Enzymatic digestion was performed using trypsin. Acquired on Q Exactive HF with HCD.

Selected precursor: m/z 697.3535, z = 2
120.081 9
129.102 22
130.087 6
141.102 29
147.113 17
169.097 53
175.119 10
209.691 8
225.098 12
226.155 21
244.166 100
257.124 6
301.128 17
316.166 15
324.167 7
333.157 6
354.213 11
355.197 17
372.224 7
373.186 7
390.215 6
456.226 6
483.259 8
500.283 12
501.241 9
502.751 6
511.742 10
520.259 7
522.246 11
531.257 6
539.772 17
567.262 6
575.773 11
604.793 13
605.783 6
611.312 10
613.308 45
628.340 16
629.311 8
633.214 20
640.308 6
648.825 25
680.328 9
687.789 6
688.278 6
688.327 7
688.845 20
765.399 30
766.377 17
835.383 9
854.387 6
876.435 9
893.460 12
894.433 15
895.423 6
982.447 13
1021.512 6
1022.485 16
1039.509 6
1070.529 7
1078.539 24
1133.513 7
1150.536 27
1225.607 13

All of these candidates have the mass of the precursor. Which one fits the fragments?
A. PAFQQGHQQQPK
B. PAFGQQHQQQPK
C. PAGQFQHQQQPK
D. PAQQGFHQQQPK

B

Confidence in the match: 99%
Interpreted peaks: 120.081 [F immonium], 129.102 [y1-H2O], 130.087 [y1-NH3], 141.102 [a2], 147.113 [y1], 169.097 [b2], 226.155 [y2-H2O], 244.166 [y2], 257.124 [internal QQ], 316.166 [b3], 333.157 [internal FGQ], 354.213 [y3-H2O], 355.197 [y3-NH3], 372.224 [y3], 373.186 [b4], 483.259 [y4-NH3], 500.283 [y4], 501.241 [b5], 502.751 [y8-NH3 2+], 511.742 [b9 2+], 522.246 [internal QQHQ], 531.257 [y9-NH3 2+], 539.772 [y9 2+], 567.262 [b10-NH3 2+], 575.773 [b10 2+], 604.793 [y10-NH3 2+], 611.312 [y5-NH3], 613.308 [y10 2+], 628.340 [y5], 629.311 [b6], 640.308 [y11-NH3 2+], 648.825 [y11 2+], 688.845 [parent-NH3 2+], 765.399 [y6], 876.435 [y7-NH3], 893.460 [y7], 1021.512 [y8], 1022.485 [b9], 1078.539 [y9], 1133.513 [b10-NH3], 1150.536 [b10], 1225.607 [y10]